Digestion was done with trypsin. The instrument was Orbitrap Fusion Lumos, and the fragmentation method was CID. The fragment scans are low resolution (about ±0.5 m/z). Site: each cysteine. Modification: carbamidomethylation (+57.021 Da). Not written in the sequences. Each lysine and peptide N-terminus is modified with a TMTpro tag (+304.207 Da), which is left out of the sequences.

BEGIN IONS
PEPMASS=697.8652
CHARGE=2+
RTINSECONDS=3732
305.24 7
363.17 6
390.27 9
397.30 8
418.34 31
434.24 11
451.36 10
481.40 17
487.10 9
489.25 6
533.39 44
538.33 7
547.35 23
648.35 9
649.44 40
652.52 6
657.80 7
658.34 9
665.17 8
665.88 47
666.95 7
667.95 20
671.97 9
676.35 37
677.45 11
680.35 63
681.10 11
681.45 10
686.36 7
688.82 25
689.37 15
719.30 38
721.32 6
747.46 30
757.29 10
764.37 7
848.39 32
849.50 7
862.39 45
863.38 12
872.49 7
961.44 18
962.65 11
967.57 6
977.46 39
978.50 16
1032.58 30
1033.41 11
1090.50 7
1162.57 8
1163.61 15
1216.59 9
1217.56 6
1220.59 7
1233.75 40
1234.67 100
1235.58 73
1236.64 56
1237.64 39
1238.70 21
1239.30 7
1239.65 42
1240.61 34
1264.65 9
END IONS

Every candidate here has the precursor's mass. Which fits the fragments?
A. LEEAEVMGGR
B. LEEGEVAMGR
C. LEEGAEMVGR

LEEGEVAMGR, candidate B.

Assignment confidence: 0.99
Annotated peaks: y_3 (363.17), y_4 (434.24), y_5 (533.39), y_7 (719.30), y_8 (848.39), y_9 (977.46), y_9^2+ (489.25), b_1 (418.34), b_2 (547.35), b_3 (676.35), b_5 (862.39), b_6 (961.44), b_7 (1032.58), b_8 (1163.61), b_9 (1220.59), b_3-H2O (658.34), a_1 (390.27), a_3 (648.35), precursor-H2O^2+ (688.82), b_3 isotope (677.45), y_8 isotope (849.50), b_5 isotope (863.38), y_9 isotope (978.50), b_7 isotope (1033.41)